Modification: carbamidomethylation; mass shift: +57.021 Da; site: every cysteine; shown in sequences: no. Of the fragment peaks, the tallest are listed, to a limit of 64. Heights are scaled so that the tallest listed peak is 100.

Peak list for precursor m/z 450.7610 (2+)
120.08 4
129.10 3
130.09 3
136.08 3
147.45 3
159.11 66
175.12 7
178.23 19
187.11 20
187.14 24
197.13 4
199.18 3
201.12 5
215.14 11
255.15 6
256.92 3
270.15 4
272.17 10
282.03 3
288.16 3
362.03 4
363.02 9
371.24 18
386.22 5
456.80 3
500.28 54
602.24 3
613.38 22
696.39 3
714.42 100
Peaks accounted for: {"175.12": "y1 +R", "272.17": "y2 +P", "371.24": "y3 +V", "500.28": "y4 +E", "613.38": "y5 +L", "714.42": "y6 +T", "187.11": "b2 +SV", "288.16": "b3 +T", "255.15": "y2-NH3", "270.15": "b3-H2O", "159.11": "a2", "187.14": "int(TL-CO)", "197.13": "int(VP)", "201.12": "int(VT)", "215.14": "int(TL)"}
Top candidate: SVTLEVPR
Confidence: 99%
Modifications: none; Molecular formula: C39H69N11O13; Calculated monoisotopic mass: 899.5076 Da; Share of listed intensity explained: 83%; Observed mass: 899.507 Da; Residues whose order the peaks leave open: S1-V2

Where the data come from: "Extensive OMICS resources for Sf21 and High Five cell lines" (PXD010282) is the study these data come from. The study covers Spodoptera frugiperda and Trichoplusia ni. Sample conditions: strain: High Five; material: cells; extract: tryptic peptides, high pH reversed-phase prefractionated; method: MaxQuant Andromeda peak list, HCD FTMS. The sample was digested using trypsin. The peak lists were processed by MaxQuant, which moves fragments of known charge to their 1+ m/z.